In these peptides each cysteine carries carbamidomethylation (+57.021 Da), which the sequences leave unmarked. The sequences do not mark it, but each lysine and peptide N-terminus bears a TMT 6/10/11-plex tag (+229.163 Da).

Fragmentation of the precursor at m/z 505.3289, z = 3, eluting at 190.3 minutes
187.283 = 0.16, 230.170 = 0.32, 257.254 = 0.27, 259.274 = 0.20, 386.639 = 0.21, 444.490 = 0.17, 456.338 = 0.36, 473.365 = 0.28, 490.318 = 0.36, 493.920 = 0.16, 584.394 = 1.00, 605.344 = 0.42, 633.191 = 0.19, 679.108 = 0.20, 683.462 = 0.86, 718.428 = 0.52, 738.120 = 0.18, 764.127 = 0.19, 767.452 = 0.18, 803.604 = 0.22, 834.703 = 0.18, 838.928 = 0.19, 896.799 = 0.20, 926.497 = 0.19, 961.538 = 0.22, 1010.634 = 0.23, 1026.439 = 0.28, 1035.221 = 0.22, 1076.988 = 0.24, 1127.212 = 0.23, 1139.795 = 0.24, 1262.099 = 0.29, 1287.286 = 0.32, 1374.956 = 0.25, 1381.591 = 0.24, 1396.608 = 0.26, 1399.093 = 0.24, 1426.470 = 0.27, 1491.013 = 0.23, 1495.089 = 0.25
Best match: ILQVLLDNK
Reliability: almost certain
Also possible: none found
Chemical formula: C64[13C]8H126N14[15N]2O18
Theoretical neutral mass: 1512.9645 Da
Error: +0.2 ppm
Share of listed intensity explained: 34%
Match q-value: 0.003
From protein: Poly [ADP-ribose] polymerase (MGAL_10B083871, A0A8B6CDI4)
Position in protein: 537-545
Neutral mass: 1512.965 Da
Fragment assignments: cleaved tag at 230.170; b(2) at 456.338; y(2) at 490.318; b(3) at 584.394; y(3) at 605.344; b(4) at 683.462; y(4) at 718.428

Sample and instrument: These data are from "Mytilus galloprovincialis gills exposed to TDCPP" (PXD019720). This one is from Mytilus galloprovincialis. Experimental condition: run type: fraction series; material: gills; mixed conditions: control, solvent control (acetone) and TDCPP 10 µg/L at 7 and 28 days; extract: high pH reversed-phase peptide fraction; fraction: fraction 8. The peptides come from proteins digested with trypsin. The experiment used LTQ Orbitrap Elite as its mass spectrometer.